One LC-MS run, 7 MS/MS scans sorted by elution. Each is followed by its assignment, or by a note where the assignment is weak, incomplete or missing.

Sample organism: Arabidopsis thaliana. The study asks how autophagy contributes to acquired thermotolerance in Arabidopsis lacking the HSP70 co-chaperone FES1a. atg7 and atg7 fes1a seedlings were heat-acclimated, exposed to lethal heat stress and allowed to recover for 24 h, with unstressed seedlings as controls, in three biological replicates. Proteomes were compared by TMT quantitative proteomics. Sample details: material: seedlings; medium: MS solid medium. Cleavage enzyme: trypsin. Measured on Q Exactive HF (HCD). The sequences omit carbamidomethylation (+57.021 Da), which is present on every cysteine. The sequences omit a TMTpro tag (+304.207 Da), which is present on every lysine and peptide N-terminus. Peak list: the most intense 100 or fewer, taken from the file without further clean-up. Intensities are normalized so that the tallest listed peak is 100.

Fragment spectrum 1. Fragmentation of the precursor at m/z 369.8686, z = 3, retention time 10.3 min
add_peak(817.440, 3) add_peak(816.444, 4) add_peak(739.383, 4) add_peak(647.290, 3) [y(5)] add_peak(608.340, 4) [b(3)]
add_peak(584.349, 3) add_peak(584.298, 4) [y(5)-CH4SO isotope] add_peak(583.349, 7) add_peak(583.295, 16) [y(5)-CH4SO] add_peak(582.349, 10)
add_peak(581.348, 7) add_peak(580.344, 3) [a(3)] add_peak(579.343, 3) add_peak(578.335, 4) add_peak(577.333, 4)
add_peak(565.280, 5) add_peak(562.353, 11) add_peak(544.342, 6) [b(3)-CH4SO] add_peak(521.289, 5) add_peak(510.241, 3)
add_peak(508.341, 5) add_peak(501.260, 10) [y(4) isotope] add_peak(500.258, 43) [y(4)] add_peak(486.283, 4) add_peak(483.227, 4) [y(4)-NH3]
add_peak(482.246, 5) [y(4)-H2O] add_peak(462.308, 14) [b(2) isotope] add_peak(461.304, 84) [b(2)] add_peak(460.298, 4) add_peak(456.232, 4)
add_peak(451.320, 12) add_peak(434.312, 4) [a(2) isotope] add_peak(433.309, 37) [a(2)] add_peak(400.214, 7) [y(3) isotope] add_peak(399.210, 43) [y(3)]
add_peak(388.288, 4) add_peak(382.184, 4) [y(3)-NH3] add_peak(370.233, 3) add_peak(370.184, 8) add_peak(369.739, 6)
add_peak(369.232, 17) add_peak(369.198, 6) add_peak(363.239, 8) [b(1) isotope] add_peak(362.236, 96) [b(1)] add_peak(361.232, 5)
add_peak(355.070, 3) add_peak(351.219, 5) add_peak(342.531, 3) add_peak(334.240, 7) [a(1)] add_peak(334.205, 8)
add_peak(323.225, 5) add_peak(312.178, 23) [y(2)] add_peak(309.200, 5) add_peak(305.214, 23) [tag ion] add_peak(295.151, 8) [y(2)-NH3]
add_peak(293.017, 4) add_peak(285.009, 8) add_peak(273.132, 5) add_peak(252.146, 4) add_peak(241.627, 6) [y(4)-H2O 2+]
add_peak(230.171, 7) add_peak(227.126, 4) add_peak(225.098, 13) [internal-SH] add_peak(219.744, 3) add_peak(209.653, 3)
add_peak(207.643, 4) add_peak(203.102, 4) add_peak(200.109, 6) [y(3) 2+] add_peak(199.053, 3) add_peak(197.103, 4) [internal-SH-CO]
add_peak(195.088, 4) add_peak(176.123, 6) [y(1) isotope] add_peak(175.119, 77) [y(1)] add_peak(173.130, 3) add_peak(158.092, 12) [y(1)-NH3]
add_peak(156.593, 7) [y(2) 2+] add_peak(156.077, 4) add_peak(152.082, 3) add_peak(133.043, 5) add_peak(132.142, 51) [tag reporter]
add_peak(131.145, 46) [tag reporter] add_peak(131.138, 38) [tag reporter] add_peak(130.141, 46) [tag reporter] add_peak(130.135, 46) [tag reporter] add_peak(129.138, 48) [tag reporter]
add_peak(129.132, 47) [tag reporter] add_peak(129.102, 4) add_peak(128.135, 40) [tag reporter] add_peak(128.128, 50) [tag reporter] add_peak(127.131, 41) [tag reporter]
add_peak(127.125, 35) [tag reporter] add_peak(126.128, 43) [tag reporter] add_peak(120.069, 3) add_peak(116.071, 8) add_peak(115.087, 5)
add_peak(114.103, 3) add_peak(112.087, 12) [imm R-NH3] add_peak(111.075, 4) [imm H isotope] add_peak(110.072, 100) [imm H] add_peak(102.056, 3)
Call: GVM(ox)TSHR
Estimated confidence: almost certain, 99%
Could also be: nothing close

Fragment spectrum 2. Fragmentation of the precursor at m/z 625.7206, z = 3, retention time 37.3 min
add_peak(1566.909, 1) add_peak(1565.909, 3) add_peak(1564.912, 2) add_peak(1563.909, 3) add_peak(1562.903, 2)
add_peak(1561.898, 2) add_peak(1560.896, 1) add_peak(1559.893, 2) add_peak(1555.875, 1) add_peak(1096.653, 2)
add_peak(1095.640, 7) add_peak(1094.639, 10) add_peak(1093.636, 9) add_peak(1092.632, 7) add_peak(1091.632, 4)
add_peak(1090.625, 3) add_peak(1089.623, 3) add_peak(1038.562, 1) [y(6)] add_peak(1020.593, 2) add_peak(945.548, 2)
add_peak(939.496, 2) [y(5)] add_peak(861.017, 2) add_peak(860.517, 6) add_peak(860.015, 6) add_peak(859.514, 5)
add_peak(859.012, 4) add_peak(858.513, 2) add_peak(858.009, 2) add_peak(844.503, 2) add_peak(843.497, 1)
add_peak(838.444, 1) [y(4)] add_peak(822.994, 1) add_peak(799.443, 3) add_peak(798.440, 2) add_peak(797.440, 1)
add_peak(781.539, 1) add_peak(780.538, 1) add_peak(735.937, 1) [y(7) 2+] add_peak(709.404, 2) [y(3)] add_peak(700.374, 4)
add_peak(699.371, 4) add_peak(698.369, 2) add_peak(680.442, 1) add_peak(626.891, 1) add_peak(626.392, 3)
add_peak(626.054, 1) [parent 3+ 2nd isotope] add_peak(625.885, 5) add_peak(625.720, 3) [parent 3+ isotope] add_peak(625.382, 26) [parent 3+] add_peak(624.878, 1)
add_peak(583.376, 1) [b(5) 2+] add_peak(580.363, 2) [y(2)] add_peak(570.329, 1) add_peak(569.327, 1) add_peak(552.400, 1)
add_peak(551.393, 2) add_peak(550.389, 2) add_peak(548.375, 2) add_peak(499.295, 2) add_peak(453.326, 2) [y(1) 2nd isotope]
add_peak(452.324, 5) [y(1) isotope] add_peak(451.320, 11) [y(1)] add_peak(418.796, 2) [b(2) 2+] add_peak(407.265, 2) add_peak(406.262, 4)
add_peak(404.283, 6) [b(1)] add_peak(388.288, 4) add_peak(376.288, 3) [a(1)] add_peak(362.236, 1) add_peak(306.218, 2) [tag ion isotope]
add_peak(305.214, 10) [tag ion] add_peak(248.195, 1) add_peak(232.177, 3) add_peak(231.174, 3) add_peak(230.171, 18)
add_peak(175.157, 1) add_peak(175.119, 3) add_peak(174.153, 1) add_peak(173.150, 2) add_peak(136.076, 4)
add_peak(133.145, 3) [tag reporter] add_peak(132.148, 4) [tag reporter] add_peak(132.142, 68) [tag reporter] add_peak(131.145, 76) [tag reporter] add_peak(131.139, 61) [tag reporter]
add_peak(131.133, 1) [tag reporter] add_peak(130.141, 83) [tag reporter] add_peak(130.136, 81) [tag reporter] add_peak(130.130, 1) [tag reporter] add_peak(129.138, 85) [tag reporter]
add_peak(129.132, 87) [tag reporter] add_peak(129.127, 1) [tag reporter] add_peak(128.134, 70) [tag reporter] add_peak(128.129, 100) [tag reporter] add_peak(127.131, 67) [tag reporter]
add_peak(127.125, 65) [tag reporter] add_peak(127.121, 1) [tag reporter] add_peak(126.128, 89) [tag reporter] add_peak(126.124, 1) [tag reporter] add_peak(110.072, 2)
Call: VKVTEEEK at M+1
Estimated confidence: almost certain, 99%
Could also be: nothing close

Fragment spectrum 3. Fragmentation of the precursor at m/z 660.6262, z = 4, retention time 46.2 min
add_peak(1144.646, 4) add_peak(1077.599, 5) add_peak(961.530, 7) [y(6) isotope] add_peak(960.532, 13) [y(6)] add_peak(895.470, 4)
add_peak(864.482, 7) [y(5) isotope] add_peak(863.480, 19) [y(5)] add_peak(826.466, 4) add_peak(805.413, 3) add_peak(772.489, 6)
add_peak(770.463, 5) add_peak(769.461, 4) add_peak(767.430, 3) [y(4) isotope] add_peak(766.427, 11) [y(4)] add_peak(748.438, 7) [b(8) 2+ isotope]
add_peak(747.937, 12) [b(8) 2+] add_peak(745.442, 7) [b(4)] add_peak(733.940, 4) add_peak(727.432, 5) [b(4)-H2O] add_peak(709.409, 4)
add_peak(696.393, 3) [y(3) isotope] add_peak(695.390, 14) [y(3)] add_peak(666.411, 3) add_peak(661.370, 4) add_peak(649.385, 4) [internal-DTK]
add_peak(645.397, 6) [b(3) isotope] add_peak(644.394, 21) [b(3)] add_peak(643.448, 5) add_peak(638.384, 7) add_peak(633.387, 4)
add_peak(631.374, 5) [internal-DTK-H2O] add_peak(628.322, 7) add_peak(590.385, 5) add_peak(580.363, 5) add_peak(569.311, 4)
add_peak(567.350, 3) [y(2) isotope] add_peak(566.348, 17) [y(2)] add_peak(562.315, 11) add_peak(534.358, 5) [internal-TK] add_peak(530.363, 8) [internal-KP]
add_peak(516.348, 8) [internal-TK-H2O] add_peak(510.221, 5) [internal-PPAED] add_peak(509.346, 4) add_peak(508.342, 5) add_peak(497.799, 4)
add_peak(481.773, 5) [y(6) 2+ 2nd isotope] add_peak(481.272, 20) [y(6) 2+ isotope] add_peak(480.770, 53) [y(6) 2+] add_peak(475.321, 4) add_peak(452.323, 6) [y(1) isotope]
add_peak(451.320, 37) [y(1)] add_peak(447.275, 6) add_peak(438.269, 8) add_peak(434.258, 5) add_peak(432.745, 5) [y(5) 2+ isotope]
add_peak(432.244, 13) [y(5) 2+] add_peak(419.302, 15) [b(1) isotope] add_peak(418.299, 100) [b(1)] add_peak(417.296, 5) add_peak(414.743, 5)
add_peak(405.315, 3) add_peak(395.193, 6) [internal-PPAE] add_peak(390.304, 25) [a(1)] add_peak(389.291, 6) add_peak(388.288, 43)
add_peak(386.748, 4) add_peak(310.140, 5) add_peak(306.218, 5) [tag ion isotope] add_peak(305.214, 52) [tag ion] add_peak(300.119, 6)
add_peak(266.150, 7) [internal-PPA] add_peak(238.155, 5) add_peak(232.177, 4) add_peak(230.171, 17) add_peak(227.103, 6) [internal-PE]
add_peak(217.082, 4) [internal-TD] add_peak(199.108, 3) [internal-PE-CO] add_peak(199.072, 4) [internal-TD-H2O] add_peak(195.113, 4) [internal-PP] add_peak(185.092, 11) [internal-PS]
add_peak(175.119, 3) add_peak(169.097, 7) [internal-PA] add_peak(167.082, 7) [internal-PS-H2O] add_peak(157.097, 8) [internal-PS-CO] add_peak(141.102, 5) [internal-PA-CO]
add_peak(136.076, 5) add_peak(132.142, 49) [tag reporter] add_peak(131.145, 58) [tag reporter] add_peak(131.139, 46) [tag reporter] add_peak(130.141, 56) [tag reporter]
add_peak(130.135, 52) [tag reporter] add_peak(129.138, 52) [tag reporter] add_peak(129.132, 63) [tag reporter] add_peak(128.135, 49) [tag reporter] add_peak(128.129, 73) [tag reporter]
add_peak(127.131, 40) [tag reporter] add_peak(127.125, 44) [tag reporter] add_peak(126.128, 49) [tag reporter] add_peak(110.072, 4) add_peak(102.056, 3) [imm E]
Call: IPETTDTKPSPPAEDK at M+1
Estimated confidence: almost certain, 99%
Could also be: nothing close

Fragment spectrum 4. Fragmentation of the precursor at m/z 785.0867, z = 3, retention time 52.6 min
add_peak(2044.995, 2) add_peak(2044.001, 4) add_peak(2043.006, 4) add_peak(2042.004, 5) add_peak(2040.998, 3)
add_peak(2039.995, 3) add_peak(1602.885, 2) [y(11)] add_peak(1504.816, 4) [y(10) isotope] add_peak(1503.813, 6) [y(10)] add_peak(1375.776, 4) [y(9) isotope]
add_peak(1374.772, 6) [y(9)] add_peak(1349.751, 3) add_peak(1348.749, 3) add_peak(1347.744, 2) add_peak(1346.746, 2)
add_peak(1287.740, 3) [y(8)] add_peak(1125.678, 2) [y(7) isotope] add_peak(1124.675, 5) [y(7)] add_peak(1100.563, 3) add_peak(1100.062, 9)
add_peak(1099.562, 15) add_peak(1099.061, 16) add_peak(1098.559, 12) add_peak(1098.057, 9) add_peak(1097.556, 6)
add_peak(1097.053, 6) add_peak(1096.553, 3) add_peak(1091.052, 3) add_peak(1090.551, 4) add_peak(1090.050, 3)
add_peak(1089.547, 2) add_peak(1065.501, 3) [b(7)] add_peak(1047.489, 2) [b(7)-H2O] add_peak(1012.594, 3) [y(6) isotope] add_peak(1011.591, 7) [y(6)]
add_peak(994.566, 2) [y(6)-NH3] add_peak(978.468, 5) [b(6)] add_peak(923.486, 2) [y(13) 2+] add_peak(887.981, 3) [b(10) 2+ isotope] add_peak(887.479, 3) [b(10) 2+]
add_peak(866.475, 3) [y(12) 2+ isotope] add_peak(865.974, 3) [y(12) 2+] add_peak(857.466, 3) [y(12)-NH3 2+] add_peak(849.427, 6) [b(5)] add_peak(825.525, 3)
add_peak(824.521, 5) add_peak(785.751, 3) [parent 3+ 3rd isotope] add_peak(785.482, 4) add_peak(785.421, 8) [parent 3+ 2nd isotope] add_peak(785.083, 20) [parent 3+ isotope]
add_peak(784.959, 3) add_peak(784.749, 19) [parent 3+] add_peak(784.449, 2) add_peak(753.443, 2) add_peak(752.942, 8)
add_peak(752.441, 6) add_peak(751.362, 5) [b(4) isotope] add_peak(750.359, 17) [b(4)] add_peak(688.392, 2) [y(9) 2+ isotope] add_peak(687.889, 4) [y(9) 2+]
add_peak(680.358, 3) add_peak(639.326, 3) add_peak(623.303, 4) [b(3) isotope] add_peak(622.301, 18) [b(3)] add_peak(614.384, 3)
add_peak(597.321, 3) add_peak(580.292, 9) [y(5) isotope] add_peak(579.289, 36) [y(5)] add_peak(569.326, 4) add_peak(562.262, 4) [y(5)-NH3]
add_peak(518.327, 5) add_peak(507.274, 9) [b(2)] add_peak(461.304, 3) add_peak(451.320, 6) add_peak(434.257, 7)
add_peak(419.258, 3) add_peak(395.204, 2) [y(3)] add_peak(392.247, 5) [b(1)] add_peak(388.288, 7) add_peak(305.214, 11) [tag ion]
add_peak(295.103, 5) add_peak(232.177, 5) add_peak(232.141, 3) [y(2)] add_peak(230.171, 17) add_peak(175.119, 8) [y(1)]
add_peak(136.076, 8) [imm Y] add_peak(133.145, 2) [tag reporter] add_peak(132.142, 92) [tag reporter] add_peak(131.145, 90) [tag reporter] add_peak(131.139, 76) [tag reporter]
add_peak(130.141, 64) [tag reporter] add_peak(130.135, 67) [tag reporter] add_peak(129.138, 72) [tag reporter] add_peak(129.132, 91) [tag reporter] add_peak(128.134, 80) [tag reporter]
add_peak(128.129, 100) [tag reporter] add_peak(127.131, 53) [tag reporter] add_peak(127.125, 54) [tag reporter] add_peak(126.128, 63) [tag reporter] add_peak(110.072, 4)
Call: SDDQVESYIKPSYGR at M+1
Estimated confidence: almost certain, 99%
Could also be: nothing close

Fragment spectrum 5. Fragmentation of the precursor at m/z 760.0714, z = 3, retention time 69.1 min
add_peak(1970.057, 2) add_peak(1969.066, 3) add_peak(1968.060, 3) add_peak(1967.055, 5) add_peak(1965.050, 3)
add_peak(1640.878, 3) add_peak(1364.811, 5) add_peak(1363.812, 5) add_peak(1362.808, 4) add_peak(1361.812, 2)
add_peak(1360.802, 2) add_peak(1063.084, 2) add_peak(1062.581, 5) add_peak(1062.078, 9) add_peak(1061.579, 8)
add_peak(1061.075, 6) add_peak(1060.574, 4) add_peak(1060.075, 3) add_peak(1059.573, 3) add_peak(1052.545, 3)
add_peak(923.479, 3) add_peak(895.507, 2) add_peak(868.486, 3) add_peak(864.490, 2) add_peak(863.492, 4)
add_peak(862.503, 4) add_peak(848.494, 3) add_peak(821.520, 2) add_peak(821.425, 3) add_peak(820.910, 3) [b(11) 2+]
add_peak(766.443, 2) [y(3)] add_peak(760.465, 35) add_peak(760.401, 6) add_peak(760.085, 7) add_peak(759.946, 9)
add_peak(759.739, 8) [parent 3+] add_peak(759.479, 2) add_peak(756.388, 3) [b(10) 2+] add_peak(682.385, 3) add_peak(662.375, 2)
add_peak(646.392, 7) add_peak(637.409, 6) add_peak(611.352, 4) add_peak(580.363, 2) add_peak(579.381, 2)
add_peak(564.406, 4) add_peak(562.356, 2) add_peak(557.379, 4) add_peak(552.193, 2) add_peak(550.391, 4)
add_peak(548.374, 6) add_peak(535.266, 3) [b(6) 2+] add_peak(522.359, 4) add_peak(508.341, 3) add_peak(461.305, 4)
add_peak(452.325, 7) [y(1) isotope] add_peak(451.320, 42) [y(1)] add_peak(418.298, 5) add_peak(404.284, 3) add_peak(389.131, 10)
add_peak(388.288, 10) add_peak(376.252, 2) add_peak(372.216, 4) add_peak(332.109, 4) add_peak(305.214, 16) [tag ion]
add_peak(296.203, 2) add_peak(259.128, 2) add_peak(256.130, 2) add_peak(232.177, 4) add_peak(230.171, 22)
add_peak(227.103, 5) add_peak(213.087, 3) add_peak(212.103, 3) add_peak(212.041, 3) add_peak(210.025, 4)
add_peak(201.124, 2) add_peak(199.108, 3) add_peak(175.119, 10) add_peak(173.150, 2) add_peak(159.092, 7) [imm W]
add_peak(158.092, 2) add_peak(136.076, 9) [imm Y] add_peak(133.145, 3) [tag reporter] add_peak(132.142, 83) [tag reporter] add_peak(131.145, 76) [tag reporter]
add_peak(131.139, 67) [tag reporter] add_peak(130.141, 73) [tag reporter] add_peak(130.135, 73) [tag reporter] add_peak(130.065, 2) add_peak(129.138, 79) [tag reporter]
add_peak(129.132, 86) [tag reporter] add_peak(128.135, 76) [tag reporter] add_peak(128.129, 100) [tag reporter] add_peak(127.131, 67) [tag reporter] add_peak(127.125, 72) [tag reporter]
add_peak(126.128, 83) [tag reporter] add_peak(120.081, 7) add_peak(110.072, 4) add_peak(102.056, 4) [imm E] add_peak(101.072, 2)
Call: SNYRDELSLEEWK at M+1
Estimated confidence: about even, 50%
Could also be: nothing close

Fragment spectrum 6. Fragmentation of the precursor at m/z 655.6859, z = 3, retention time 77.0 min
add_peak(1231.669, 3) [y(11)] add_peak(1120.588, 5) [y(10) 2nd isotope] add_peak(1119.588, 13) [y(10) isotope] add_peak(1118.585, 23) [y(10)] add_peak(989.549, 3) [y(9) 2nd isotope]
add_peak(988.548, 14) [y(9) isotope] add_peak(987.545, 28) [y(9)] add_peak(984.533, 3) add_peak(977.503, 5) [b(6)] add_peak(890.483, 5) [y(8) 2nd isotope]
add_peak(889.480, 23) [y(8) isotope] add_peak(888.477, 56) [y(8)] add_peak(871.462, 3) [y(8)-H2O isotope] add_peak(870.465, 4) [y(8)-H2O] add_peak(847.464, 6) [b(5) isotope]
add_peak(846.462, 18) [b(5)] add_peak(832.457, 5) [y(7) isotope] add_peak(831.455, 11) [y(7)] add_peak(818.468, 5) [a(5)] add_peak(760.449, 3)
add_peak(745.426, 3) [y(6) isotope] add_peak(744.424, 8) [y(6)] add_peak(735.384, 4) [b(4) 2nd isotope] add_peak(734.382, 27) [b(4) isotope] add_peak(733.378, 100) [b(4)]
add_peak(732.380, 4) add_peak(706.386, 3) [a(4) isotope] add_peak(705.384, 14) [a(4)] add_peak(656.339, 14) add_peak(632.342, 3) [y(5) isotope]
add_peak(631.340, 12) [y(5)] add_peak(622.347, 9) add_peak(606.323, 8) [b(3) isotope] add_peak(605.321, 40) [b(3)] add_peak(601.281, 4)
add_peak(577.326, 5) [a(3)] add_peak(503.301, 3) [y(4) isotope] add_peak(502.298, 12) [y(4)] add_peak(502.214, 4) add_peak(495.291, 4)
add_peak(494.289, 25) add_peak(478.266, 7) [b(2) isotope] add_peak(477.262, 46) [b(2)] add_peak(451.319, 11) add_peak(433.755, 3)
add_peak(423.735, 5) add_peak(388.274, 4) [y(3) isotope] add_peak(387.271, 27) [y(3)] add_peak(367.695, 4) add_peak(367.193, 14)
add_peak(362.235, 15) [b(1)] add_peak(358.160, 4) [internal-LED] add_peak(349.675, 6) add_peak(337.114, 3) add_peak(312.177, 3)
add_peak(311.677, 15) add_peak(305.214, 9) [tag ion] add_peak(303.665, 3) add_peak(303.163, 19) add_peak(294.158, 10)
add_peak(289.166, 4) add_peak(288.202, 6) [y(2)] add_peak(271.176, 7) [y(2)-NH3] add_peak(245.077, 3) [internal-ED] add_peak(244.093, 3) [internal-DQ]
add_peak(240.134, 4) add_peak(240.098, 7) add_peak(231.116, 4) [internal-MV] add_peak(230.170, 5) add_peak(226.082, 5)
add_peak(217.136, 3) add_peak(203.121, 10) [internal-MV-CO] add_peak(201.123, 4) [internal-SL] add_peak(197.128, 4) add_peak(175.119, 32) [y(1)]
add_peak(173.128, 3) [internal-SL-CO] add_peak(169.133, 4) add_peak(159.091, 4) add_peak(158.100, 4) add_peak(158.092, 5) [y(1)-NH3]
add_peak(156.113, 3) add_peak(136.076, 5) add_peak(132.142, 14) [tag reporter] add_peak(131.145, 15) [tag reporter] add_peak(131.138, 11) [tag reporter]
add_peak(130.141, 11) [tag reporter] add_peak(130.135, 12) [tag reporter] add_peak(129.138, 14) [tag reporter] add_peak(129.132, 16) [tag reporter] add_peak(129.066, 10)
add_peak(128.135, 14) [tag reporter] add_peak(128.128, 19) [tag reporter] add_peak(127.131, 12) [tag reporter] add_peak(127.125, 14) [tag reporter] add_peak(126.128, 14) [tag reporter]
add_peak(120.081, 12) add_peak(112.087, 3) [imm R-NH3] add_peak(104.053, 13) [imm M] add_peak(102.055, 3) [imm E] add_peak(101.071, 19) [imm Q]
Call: GDQQIMVGSLEDVLR at M+1
Estimated confidence: almost certain, 99%
Could also be: nothing close

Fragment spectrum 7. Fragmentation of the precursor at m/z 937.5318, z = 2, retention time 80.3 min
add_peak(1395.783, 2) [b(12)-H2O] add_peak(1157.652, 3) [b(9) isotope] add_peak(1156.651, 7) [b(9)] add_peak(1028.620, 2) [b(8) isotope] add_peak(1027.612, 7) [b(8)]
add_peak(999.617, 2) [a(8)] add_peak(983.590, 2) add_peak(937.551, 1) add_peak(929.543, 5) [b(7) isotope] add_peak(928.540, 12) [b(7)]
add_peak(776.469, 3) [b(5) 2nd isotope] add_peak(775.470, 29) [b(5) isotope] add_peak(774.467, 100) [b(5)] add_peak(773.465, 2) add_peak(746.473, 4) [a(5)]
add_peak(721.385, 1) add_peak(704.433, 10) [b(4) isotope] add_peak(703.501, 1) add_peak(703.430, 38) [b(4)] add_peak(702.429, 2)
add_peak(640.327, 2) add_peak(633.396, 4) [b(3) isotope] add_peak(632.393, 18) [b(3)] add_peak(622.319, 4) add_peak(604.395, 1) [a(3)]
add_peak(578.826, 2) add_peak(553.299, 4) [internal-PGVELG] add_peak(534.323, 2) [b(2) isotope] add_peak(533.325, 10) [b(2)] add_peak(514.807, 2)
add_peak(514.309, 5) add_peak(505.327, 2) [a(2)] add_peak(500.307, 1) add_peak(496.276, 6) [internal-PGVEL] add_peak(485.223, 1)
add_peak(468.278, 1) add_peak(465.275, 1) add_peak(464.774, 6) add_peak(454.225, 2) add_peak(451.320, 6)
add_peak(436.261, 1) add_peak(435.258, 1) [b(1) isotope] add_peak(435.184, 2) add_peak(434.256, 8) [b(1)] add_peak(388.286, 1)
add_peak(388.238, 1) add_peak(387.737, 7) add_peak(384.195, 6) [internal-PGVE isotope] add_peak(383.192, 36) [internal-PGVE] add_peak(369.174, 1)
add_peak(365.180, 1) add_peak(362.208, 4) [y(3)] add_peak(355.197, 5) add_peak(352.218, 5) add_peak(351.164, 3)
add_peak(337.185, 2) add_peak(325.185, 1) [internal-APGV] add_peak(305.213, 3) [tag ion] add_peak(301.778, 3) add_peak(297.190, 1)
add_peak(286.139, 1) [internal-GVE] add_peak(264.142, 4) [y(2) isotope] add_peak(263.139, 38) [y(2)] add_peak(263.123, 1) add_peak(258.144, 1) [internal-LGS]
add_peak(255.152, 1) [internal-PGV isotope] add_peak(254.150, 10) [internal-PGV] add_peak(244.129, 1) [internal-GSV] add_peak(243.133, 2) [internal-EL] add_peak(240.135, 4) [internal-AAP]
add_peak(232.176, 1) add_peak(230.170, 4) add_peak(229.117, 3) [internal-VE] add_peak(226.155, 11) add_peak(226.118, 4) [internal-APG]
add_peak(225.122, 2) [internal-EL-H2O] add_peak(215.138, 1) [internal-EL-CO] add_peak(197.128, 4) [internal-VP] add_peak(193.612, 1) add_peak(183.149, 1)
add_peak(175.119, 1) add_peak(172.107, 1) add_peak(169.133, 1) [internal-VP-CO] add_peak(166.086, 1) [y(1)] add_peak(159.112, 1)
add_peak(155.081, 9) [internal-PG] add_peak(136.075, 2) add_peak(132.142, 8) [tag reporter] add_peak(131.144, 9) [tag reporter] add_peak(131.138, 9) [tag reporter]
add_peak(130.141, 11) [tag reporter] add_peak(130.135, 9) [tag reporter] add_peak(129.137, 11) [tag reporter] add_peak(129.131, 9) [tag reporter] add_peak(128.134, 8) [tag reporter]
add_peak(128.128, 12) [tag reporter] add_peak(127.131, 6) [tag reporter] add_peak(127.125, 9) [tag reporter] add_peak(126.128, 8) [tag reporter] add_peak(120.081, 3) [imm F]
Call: EVVAAPGVELGSVVPF
Estimated confidence: almost certain, 99%
Could also be: nothing close